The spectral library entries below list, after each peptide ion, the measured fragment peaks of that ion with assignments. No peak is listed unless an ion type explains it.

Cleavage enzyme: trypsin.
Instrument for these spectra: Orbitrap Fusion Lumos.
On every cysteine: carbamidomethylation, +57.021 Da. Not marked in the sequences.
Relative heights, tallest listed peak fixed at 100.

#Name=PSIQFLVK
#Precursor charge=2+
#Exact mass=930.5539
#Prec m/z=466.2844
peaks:
(129.102, 63%)[y1-H2O]  (130.086, 36%)[y1-NH3]  (147.112, 76%)[y1]  (157.097, 17%)[a2]  (185.091, 22%)[b2]
(246.181, 17%)[y2]  (389.218, 34%)[int(IQF)]  (476.249, 21%)[int(SIQF)]  (506.335, 16%)[y4]  (545.305, 56%)[a5]
(573.301, 23%)[b5]  (634.390, 17%)[y5]  (747.475, 29%)[y6]  (834.502, 100%)[y7]
How sure: 0.99